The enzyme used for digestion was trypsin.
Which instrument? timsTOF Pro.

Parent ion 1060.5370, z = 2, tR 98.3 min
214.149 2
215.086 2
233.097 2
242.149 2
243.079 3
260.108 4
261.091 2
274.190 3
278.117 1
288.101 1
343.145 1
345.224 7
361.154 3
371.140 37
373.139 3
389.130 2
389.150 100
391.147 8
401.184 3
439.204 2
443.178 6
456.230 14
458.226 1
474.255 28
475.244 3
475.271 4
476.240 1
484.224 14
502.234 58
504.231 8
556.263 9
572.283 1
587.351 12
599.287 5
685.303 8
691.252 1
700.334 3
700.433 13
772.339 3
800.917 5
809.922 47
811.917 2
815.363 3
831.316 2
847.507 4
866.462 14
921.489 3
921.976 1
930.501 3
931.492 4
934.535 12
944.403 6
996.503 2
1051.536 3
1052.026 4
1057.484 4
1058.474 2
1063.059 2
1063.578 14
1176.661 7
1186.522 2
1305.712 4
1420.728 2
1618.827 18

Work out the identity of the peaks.
274.190 -> y2, 345.224 -> y3, 587.351 -> y5, 700.433 -> y6, 847.507 -> y7, 934.535 -> y8, 1063.578 -> y9, 1176.661 -> y10, 1305.712 -> y11, 1420.728 -> y12, 1618.827 -> y14, 809.922 -> y14^2, 866.462 -> y15^2, 930.501 -> y16^2, 261.091 -> b2, 389.150 -> b3, 502.234 -> b4, 599.287 -> b5, 700.334 -> b6, 815.363 -> b7, 944.403 -> b8, 1057.484 -> b9, 1186.522 -> b10, 800.917 -> y14-H2O^2, 921.489 -> y16-H2O^2, 921.976 -> y16-NH3^2, 243.079 -> b2-H2O, 371.140 -> b3-H2O, 484.224 -> b4-H2O, 233.097 -> a2, 361.154 -> a3, 1051.536 -> precursor-H2O^2, 1052.026 -> precursor-NH3^2, 242.149 -> int(QI), 260.108 -> int(MQ), 443.178 -> int(PTDE), 556.263 -> int(PTDEI), 685.303 -> int(PTDEIE)

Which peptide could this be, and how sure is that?
  EMQIPTDEIESFIIEAVR, high

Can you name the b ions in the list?
b2, b3, b4, b5, b6, b7, b8, b9 and b10.

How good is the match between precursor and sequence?
The expected m/z is 1060.5326, making the error +4.1 ppm.